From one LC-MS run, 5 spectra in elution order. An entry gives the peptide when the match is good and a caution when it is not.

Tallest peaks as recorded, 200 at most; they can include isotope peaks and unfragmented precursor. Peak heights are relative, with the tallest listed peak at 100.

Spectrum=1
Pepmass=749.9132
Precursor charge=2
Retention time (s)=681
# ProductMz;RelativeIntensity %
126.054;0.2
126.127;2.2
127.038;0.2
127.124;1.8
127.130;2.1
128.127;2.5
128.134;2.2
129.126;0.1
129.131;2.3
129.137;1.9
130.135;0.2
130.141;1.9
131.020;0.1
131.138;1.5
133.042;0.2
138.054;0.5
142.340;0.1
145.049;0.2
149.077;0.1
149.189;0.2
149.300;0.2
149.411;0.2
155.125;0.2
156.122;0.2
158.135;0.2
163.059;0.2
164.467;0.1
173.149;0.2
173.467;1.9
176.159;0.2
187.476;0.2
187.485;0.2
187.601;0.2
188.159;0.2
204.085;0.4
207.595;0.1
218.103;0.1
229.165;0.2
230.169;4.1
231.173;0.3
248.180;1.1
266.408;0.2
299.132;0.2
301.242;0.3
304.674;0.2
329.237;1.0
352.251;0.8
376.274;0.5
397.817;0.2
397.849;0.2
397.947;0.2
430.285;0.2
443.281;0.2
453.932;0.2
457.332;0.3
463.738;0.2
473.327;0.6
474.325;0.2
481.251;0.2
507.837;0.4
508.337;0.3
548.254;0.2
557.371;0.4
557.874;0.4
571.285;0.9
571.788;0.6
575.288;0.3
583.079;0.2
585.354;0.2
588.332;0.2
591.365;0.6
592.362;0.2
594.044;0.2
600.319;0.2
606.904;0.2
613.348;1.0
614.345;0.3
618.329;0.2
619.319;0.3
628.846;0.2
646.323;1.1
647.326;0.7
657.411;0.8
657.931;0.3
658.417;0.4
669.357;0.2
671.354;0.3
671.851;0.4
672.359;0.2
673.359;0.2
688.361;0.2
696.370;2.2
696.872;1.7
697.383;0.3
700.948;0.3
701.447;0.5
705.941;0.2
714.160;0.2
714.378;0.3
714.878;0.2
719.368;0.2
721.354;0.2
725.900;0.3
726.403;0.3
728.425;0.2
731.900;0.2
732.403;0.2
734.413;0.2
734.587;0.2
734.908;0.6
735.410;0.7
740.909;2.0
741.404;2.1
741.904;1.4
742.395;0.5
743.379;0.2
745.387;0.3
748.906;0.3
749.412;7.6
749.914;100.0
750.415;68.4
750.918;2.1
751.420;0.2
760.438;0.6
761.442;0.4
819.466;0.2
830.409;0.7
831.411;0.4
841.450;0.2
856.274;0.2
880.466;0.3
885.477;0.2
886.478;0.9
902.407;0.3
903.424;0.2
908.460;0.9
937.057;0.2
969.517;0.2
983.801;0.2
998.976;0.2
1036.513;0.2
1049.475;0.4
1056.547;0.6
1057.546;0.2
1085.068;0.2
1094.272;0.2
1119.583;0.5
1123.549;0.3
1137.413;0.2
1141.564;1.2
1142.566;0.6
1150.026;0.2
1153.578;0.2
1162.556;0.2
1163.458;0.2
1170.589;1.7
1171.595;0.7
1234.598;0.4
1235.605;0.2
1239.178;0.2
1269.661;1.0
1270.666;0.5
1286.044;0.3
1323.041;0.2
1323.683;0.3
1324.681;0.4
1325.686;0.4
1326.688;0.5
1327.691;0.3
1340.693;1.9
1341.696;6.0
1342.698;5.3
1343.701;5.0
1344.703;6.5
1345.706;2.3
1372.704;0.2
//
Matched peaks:
y1 376.274
y4 591.365
y6 841.450
y7 969.517
y8 1056.547
y9 1170.589
b1 329.237
b2 443.281
b6 908.460
b8 1036.513
b9 1123.549
a1 301.242
a6 880.466
p-H2O^2+ 740.909
p-NH3^2+ 741.404
p^2+ 749.914
intact tag 230.169
reporter 126.127
reporter 127.124
reporter 127.130
reporter 128.127
reporter 128.134
reporter 129.126
reporter 129.131
reporter 129.137
reporter 130.135
reporter 130.141
reporter 131.138
intact tag 13C 231.173
y4 13C 592.362
p-NH3^2+ 13C 741.904
p^2+ 13C 750.415
p^2+ 13C2 750.918
p^2+ 13C3 751.420
y8 13C 1057.546
y9 13C 1171.595
Best hit: [TMT6plex]-VNSQVEAGSK[TMT6plex] with a sodium ion in place of a proton (+21.982 Da); the site is not settled
Probability: 75%
Observed mass: 1497.812 Da

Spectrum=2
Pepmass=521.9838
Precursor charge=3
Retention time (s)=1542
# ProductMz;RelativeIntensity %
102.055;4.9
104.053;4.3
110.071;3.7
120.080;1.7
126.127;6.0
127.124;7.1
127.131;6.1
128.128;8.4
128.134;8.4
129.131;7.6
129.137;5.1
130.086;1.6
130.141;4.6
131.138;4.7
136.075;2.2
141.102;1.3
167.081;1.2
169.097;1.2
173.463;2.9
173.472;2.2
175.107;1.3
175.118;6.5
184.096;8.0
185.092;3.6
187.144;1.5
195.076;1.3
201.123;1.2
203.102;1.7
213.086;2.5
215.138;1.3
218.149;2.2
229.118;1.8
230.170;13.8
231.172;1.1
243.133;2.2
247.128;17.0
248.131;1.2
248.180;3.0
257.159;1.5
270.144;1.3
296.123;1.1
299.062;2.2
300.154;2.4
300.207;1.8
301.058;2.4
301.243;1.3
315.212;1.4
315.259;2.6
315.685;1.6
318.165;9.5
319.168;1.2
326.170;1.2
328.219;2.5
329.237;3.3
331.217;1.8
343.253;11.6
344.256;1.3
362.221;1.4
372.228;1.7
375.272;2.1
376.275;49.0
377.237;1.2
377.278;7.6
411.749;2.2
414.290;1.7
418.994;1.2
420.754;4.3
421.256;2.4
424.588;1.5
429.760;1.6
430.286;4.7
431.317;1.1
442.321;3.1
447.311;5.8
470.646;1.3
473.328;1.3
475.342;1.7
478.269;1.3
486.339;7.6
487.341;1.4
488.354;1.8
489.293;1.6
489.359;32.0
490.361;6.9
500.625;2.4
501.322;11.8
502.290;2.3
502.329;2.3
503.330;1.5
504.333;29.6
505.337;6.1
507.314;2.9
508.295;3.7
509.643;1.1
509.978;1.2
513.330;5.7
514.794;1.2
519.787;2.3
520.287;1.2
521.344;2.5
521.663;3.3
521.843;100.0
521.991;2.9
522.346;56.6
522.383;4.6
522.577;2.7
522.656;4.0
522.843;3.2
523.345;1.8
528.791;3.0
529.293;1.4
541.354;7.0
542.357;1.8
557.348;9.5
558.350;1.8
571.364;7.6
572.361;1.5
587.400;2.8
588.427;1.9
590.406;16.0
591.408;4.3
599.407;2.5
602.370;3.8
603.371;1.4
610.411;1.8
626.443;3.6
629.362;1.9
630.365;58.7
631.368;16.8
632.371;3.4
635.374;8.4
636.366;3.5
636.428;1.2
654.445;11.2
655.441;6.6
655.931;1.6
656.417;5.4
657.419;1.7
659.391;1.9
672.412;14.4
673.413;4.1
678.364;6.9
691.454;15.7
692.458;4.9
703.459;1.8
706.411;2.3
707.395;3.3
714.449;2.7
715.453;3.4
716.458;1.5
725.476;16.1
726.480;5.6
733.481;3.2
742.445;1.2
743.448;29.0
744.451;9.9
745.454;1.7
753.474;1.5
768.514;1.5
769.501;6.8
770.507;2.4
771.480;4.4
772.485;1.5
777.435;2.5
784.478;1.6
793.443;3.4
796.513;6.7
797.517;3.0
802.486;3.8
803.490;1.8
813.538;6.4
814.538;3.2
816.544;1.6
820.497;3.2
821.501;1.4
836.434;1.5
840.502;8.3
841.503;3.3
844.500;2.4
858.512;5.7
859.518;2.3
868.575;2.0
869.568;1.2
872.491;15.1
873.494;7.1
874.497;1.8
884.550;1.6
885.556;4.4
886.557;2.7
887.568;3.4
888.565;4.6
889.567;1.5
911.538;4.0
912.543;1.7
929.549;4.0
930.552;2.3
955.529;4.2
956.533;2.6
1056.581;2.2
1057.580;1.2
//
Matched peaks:
y1 376.275
y2 489.359
y3 590.406
y4 691.454
y5 820.497
b1 331.217
b2 430.286
b3 501.322
b4 630.365
b5 743.448
b6 872.491
y5-H2O 802.486
b7-H2O 955.529
b8-H2O 1056.581
a3 473.328
a4 602.370
a5 715.453
a6 844.500
int VAE 300.154
immonium E 102.055
intact tag 230.170
reporter 126.127
reporter 127.124
reporter 127.131
reporter 128.128
reporter 128.134
reporter 129.131
reporter 129.137
reporter 130.141
reporter 131.138
intact tag 13C 231.172
y1 13C 377.278
y2 13C 490.361
b3 13C 502.329
b3 13C2 503.330
y3 13C 591.408
a4 13C 603.371
b4 13C 631.368
b4 13C2 632.371
y4 13C 692.458
a5 13C 716.458
b5 13C 744.451
b5 13C2 745.454
y5-H2O 13C 803.490
y5 13C 821.501
b6 13C 873.494
b6 13C2 874.497
b7-H2O 13C 956.533
b8-H2O 13C 1057.580
Best hit: [TMT6plex]-TVAELETTLK[TMT6plex] at M+1
Probability: 99%
Molecular formula: C64[13C]8H125N13[15N]2O22 | Monoisotopic mass: 1561.9333 Da | Backbone bonds with an ion: 9 of 9 | Observed mass: 1562.930 Da (M+1 peak) | Order taken from the database: none

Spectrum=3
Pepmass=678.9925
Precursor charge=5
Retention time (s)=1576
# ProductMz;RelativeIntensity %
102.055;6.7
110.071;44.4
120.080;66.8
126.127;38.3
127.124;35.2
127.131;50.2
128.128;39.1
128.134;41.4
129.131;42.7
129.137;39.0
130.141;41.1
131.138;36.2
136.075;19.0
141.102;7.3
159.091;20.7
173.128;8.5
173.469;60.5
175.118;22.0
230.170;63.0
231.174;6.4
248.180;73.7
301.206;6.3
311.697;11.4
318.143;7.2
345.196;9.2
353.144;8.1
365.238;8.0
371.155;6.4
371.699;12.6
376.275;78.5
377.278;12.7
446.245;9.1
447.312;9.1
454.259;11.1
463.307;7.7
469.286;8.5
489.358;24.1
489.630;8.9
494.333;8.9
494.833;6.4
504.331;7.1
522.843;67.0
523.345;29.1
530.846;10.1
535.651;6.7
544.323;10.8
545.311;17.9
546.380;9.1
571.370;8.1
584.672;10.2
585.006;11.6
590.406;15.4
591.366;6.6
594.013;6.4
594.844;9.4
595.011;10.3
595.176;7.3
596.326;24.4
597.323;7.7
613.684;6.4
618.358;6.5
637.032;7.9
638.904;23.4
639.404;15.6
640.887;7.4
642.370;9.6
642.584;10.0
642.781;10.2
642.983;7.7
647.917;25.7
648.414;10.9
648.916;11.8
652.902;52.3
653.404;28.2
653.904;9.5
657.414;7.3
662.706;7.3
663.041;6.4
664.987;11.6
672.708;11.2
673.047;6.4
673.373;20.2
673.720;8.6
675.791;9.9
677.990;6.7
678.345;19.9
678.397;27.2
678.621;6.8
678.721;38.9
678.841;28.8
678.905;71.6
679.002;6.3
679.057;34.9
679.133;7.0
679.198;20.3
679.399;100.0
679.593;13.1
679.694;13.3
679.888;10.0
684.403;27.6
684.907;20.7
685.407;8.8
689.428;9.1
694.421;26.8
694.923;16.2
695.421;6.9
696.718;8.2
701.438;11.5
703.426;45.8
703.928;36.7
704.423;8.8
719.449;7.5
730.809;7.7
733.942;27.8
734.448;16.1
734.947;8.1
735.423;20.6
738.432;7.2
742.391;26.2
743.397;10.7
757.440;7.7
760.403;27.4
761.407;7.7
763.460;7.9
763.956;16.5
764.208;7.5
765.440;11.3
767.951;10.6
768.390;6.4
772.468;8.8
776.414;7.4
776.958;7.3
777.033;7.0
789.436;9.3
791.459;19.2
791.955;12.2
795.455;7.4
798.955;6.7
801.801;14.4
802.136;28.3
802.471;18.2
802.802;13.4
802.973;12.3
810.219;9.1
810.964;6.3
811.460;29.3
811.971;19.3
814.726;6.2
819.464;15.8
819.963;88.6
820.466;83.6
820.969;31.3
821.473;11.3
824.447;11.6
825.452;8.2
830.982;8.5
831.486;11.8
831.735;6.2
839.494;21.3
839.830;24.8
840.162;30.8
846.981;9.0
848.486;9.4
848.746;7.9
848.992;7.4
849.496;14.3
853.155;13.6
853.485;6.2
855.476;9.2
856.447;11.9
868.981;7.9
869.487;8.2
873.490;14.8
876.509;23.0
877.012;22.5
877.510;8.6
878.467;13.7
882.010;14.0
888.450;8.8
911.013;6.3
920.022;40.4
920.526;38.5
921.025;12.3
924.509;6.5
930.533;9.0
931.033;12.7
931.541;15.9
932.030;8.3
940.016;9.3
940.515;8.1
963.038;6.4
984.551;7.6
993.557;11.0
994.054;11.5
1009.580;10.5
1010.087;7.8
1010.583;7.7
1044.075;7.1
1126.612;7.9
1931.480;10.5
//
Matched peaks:
y1 175.118
y5 642.370
y9^2+ 647.917
y14^2+ 882.010
y15^2+ 930.533
y18^3+ 801.801
y19^3+ 839.494
b2 446.245
b3 545.311
b4 673.373
b5 760.403
b6 873.490
y10-NH3^2+ 703.426
b5-H2O 742.391
b6-H2O 855.476
immonium E 102.055
immonium W 159.091
intact tag 230.170
reporter 126.127
reporter 127.124
reporter 127.131
reporter 128.128
reporter 128.134
reporter 129.131
reporter 129.137
reporter 130.141
reporter 131.138
intact tag 13C 231.174
y9^2+ 13C 648.414
y9^2+ 13C2 648.916
y10-NH3^2+ 13C 703.928
b5-H2O 13C 743.397
b5 13C 761.407
y18^3+ 13C 802.136
y18^3+ 13C2 802.471
y18^3+ 13C3 802.802
y19^3+ 13C 839.830
y19^3+ 13C2 840.162
y15^2+ 13C 931.033
y15^2+ 13C2 931.541
Best hit: [TMT6plex]-SEVQSILGEK[TMT6plex]PPGEGQPVVK[TMT6plex]PWLAR at M+2
Probability: 75%
Runners-up: [TMT6plex]-SEVQSILGEK[TMT6plex]PPGEGQ[Deamidated]PVVK[TMT6plex]PWLAR at M+1 10%
Observed mass: 3389.926 Da (M+2 peak)

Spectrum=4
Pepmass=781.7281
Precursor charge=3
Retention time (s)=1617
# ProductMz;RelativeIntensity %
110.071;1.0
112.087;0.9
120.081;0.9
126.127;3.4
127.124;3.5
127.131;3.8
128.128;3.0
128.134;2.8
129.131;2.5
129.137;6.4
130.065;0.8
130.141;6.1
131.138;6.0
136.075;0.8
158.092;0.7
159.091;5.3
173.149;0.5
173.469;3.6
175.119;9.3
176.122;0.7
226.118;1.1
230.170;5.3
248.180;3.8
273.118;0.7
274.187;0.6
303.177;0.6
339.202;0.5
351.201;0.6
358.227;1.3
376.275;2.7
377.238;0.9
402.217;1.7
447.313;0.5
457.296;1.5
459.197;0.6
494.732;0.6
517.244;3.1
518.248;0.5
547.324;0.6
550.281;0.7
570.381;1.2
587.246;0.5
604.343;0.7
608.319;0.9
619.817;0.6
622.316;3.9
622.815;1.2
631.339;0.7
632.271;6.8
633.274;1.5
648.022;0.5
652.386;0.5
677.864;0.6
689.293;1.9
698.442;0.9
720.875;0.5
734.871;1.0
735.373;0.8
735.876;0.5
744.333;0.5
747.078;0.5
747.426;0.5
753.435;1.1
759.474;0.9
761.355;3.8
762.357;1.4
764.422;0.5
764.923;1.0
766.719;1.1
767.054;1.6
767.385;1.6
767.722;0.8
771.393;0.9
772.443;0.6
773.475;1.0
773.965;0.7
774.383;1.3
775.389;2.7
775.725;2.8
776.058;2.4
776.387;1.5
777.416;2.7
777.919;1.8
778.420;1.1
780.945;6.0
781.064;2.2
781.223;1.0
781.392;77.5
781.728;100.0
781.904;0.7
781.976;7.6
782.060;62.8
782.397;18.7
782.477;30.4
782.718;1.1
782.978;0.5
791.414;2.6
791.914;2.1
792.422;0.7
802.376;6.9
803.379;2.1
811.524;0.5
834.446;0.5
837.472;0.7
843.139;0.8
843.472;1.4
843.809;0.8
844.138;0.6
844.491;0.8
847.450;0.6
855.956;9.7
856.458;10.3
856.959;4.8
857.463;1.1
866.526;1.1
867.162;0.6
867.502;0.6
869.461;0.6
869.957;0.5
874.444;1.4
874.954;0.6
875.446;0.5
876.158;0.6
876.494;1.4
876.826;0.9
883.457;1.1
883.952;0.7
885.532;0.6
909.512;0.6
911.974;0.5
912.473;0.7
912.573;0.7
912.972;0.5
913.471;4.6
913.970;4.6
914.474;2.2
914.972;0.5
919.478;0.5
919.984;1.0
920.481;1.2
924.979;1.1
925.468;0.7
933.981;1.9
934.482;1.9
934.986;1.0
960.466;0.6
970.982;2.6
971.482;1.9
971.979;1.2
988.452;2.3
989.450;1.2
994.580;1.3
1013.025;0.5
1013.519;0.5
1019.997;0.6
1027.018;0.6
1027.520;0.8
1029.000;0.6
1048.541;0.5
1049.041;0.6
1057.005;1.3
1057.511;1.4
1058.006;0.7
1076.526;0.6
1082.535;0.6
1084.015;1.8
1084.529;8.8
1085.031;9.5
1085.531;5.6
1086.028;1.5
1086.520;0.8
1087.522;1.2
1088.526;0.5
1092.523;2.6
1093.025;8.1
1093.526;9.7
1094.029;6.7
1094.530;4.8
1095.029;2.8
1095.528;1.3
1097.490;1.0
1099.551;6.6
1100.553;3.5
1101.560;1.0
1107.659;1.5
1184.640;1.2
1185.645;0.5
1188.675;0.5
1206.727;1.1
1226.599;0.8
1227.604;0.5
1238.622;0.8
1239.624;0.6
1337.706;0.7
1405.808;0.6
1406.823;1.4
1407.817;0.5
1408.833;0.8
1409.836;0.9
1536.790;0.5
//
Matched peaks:
y1 175.119
y6 761.355
y7 874.444
y9 1099.551
y9^2+ 550.281
y11^2+ 677.864
y14^2+ 855.956
y15^2+ 913.471
y16^2+ 970.982
b2 402.217
b3 517.244
b4 632.271
b5 689.293
b6 802.376
b7 988.452
b8 1087.522
b9^2+ 622.316
b11^2+ 734.871
b12^2+ 791.414
b14^2+ 883.457
b15^2+ 933.981
b16^2+ 1027.018
b17^2+ 1084.529
y1-NH3 158.092
y2-NH3 273.118
y3-NH3 459.197
y6-NH3 744.333
y10-NH3 1238.622
y10-NH3^2+ 619.817
y14-NH3^2+ 847.450
b9-NH3 1226.599
b15-H2O^2+ 924.979
b15-NH3^2+ 925.468
a6 774.383
a7 960.466
p-H2O^3+ 775.389
p^3+ 781.392
int PQ 226.118
int PQL 339.202
int PSTWD 587.246
immonium R-NH3 112.087
immonium W 159.091
intact tag 230.170
reporter 126.127
reporter 127.124
reporter 127.131
reporter 128.128
reporter 128.134
reporter 129.131
reporter 129.137
reporter 130.141
reporter 131.138
y1 13C 176.122
b3 13C 518.248
b9^2+ 13C 622.815
b4 13C 633.274
b11^2+ 13C 735.373
b11^2+ 13C2 735.876
y6 13C 762.357
p-H2O^3+ 13C 775.725
p-H2O^3+ 13C2 776.058
p-H2O^3+ 13C3 776.387
p^3+ 13C 781.728
p^3+ 13C2 782.060
p^3+ 13C3 782.397
b12^2+ 13C 791.914
b12^2+ 13C2 792.422
b6 13C 803.379
y14^2+ 13C 856.458
y14^2+ 13C2 856.959
y14^2+ 13C3 857.463
y7 13C 875.446
b14^2+ 13C 883.952
y15^2+ 13C 913.970
y15^2+ 13C2 914.474
y15^2+ 13C3 914.972
b15^2+ 13C 934.482
b15^2+ 13C2 934.986
y16^2+ 13C 971.482
y16^2+ 13C2 971.979
b7 13C 989.450
b16^2+ 13C 1027.520
b17^2+ 13C 1085.031
b17^2+ 13C2 1085.531
b17^2+ 13C3 1086.028
b8 13C 1088.526
y9 13C 1100.553
y9 13C2 1101.560
b9-NH3 13C 1227.604
y10-NH3 13C 1239.624
Best hit: [TMT6plex]-GDDDGLWVRPQLPSTWDR at M+1
Probability: 99%
Molecular formula: C101[13C]4H157N28[15N]O32 | Monoisotopic mass: 2341.1654 Da | Backbone bonds with an ion: 14 of 17 | Observed mass: 2342.162 Da (M+1 peak) | Order taken from the database: G1-D2, P10-Q11, P13-S14

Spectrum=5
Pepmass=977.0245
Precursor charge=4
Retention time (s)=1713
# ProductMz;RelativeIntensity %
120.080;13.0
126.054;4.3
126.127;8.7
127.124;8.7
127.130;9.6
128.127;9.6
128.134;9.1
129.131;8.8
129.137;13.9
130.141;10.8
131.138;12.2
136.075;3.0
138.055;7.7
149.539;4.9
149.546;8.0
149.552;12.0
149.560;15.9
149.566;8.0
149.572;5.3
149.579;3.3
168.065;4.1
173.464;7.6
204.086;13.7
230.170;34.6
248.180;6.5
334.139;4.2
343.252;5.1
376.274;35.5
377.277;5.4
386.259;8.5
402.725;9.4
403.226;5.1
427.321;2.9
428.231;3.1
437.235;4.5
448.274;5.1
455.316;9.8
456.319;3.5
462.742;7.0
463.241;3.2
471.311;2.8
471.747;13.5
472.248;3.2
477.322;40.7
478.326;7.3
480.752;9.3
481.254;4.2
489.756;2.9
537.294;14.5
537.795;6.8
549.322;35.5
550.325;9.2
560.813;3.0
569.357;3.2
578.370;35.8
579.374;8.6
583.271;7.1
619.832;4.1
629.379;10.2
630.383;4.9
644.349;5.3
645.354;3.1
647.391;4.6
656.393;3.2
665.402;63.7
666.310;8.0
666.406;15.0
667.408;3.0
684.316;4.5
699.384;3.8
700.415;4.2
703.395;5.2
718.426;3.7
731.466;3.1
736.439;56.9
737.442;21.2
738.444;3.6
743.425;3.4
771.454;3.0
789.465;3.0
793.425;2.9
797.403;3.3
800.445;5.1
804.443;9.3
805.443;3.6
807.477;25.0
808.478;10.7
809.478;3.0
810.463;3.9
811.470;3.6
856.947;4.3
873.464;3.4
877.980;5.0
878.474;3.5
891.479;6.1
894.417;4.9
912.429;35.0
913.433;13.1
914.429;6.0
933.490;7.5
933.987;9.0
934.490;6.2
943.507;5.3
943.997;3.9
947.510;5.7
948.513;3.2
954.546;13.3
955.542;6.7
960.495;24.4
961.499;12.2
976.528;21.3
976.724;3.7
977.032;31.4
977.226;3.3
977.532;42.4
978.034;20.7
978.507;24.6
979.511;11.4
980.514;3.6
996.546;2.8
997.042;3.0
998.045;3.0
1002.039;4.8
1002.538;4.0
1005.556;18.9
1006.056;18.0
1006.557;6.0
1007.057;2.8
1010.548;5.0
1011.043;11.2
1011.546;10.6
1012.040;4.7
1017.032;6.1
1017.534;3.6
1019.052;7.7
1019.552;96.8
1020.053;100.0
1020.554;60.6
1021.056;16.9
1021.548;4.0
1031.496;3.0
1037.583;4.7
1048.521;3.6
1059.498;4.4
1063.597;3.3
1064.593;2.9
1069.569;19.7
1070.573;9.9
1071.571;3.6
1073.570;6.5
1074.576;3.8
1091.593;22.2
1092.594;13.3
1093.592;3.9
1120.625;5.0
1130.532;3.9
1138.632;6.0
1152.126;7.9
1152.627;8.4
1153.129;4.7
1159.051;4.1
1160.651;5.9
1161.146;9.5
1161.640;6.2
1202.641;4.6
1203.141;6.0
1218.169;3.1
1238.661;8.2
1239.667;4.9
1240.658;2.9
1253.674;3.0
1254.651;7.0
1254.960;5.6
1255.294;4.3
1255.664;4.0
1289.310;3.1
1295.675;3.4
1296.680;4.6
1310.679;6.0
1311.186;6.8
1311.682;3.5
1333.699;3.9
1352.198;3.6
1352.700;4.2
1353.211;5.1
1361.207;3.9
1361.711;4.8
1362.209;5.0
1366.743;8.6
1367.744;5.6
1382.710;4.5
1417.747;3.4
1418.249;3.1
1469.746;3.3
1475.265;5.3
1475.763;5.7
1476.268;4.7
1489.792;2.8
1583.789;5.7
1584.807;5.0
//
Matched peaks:
y1 376.274
y2 477.322
y3 578.370
y4 665.402
y5 736.439
y6 807.477
y7 954.546
y8 1069.569
y16^2+ 933.490
y18^2+ 1160.651
b2 448.274
b3 549.322
b5 703.395
b6 804.443
b7 891.479
b9 1091.593
b10 1238.661
b11 1295.675
b12 1382.710
b13 1469.746
b14 1583.789
b16^2+ 1019.552
b19^2+ 1152.126
b20^2+ 1202.641
b22^2+ 1310.679
b23^2+ 1361.207
b24^2+ 1417.747
b25^2+ 1475.265
y4-H2O 647.391
y5-H2O 718.426
y6-H2O 789.465
b7-H2O 873.464
b8-H2O 960.495
b9-H2O 1073.570
b16-H2O^2+ 1010.548
b16-NH3^2+ 1011.043
b23-H2O^2+ 1352.198
a9 1063.597
int DFA 334.139
int PK[TMT6plex]-CO 427.321
int PK[TMT6plex] 455.316
int NPK[TMT6plex] 569.357
int PPATTD 583.271
int SNPK[TMT6plex] 656.393
immonium F 120.080
intact tag 230.170
reporter 126.127
reporter 127.124
reporter 127.130
reporter 128.127
reporter 128.134
reporter 129.131
reporter 129.137
reporter 130.141
reporter 131.138
y1 13C 377.277
int PK[TMT6plex] 13C 456.319
y2 13C 478.326
b3 13C 550.325
y3 13C 579.374
y4 13C 666.406
y4 13C2 667.408
y5 13C 737.442
y5 13C2 738.444
b6 13C 805.443
y6 13C 808.478
y6 13C2 809.478
y16^2+ 13C 933.987
y16^2+ 13C2 934.490
y7 13C 955.542
b8-H2O 13C 961.499
b16-NH3^2+ 13C 1011.546
b16-NH3^2+ 13C2 1012.040
b16^2+ 13C 1020.053
b16^2+ 13C2 1020.554
b16^2+ 13C3 1021.056
a9 13C 1064.593
y8 13C 1070.573
y8 13C2 1071.571
b9-H2O 13C 1074.576
b9 13C 1092.594
b9 13C2 1093.592
b19^2+ 13C 1152.627
b19^2+ 13C2 1153.129
y18^2+ 13C 1161.146
y18^2+ 13C2 1161.640
b20^2+ 13C 1203.141
b10 13C 1239.667
b11 13C 1296.680
b22^2+ 13C 1311.186
b22^2+ 13C2 1311.682
b23-H2O^2+ 13C 1352.700
b23-H2O^2+ 13C2 1353.211
b23^2+ 13C 1361.711
b23^2+ 13C2 1362.209
b24^2+ 13C 1418.249
b25^2+ 13C 1475.763
b25^2+ 13C2 1476.268
Best hit: [TMT6plex]-FATPGTSSIFGSSNPK[TMT6plex]PPATTDTIDFAASTTK[TMT6plex] at M+2
Probability: 99%
Molecular formula: C166[13C]12H279N38[15N]3O56 | Monoisotopic mass: 3902.0558 Da | Backbone bonds with an ion: 24 of 31 | Observed mass: 3904.069 Da (M+2 peak) | Order taken from the database: F1-A2, P4-G5, S8-I9, P15-K16, P17-A19, T21-D22

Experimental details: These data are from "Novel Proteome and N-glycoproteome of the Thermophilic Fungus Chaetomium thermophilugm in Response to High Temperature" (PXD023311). Origin (species): Thermochaetoides thermophila. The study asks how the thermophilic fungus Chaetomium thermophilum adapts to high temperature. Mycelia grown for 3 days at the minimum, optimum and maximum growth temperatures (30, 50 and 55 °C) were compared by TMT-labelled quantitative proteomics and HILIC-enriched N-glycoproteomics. The sample: strain: CGMCC 3.17990; material: mycelium; medium: CCM medium; time: 3 days growth; temperature: 30, 50 and 55 °C mixed in one TMT set; fraction: 17. Protease used: trypsin. Instrument: Q Exactive Plus; fragmentation: HCD.